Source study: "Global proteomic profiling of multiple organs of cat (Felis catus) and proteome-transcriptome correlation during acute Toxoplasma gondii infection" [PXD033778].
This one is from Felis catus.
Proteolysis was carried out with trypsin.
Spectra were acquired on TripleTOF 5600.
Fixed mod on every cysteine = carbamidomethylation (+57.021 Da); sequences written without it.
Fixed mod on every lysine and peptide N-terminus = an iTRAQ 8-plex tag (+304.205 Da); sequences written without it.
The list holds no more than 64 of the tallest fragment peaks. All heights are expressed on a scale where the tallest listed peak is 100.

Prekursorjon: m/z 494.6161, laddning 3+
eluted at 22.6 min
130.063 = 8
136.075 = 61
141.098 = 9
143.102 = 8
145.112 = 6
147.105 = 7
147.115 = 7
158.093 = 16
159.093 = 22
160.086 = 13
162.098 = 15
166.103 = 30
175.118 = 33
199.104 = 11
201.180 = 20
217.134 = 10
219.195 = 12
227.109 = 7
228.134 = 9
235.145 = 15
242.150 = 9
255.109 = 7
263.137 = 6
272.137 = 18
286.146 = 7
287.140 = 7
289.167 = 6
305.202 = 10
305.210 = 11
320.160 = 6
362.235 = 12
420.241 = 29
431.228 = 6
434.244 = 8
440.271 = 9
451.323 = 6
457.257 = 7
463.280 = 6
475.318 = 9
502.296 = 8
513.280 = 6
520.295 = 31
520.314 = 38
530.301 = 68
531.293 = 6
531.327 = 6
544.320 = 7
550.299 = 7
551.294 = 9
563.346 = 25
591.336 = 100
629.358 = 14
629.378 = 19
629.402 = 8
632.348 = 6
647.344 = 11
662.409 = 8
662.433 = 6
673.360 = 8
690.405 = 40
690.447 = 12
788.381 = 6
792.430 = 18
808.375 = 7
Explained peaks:
y1 +R 175.118
y5 530.301
y6 +V 629.378
y7 +Y 792.430
b1 +G 362.235
b2 +T 463.280
b3 +G 520.295
b4 +A 591.336
b5 +V 690.405
y1-NH3 158.093
y2-NH3 272.137
y5-NH3 513.280
b3-H2O 502.296
a4 563.346
a5 662.409
int(IN) 228.134
int(VY-CO) 235.145
int(GAI) 242.150
int(VY) 263.137
int(YVG) 320.160
imm Y 136.075
whole tag 305.210
Candidate sequences: {"GTGAVYVGAINR": "99%"}
Modifications: only the fixed ones; Formula: C58[13C]7H108N19[15N]O19; Monoisotopic mass: 1480.8305 Da; Precursor mass error: -2.7 ppm; Intensity explained: 54%; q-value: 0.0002; Protein: Sema domain-containing protein (PLXNA2, A0ABI7W8H4); Position in protein: 58-69; Measured neutral mass: 1480.826 Da